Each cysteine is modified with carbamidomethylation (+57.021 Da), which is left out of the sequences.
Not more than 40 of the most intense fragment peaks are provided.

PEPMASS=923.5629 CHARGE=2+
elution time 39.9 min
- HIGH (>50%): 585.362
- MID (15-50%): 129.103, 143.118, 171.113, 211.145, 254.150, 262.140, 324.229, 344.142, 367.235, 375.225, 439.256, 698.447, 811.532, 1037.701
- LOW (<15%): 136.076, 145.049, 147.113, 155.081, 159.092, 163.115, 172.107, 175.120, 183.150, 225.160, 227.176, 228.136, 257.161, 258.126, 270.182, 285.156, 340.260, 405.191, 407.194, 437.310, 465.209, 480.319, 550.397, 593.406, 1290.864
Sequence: GLVGGN[Deamidated]GPGVIILLPLIDK, high; GLVGGNGPGVIILLPLIDK as its M+1 isotope, very low
The extra dalton could be deamidation or an isotope peak.
Molecular formula: C86H148N20O24; Precursor error: +7.4 ppm; Intensity explained: 75%; Backbone bonds with an ion: 9 of 18; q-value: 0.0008; Source protein: Protein QmcA (NITMOv2_0375, A0A0K2G754); Measured neutral mass: 1845.111 Da
Ions assigned, assuming the first: 129.103 -> y1-H2O, 143.118 -> a2, 147.113 -> y1, 155.081 -> internal GP, 171.113 -> b2, 183.150 -> internal LP-CO, 211.145 -> internal LP, 227.176 -> internal II, 254.150 -> internal PGV, 262.140 -> y2, 270.182 -> b3, 324.229 -> internal LLP, 340.260 -> internal IIL, 367.235 -> internal PGVI, 375.225 -> y3, 437.310 -> internal ILLP, 439.256 -> internal PLID, 480.319 -> internal PGVII, 585.362 -> y5, 593.406 -> internal PGVIIL, 698.447 -> y6, 811.532 -> y7, 1037.701 -> y9

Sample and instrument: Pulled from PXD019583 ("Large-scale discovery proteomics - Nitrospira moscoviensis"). The sample material stems from Nitrospira moscoviensis. Experimental condition: strain: M-1; genome: NZ_CP011801.1; material: cells; medium: NOB mineral salts medium with nitrite; setting: membrane bioreactor, steady state; extract: membrane protein fraction (DDM solubilised). Cleaved with trypsin. Tandem mass spectra were obtained on Q Exactive.